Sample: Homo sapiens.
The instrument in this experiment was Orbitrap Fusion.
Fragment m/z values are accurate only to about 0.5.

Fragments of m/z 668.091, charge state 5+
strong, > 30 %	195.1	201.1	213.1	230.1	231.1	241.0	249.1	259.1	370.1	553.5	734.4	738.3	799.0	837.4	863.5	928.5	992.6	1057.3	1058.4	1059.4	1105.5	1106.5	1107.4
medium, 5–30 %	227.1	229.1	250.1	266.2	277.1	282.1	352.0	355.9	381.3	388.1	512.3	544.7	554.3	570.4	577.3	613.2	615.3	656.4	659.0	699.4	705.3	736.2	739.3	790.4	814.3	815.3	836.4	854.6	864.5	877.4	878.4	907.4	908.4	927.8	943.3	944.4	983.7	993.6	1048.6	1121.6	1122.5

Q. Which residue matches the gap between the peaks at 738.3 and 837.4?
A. Measured gap 99.1 versus residue mass 99.1: a match to valine (V).

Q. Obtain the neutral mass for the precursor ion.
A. Computed: 3335.419 Da. Method: (m/z − 1.00728) × 5.

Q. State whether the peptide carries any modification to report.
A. Yes: a heavy SILAC label on K2, a heavy SILAC label on K19, a heavy SILAC label on K21 and a heavy SILAC label on K26.

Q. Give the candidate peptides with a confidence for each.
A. MK[+8.0142]DEPEVEEEEEEEEEEEK[+8.0142]EK[+8.0142]EEHEK[+8.0142]
Reliability: 99%

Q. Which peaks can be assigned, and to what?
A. 266.2 = y2-H2O | 512.3 = b4 | 705.3 = y16(3+) | 734.4 = y11(2+) | 738.3 = b6 | 739.3 = b6 13C | 799.0 = y12(2+) | 815.3 = y6 | 837.4 = b7 | 854.6 = y13-H2O(2+) | 863.5 = y13(2+) | 992.6 = y15(2+) | 1057.3 = y16(2+) | 1121.6 = y17(2+)

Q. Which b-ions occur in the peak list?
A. b4, b6 and b7.

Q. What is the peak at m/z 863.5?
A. Peak m/z 863.5 -> y13(2+): the last 13 residues (EEEEEKEKEEHEK), charge 2+.

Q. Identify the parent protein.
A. Kanadaptin (SLC4A1AP, Q9BWU0), residues 587 to 612.

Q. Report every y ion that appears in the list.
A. y6, y11, y12, y13, y15, y16 and y17.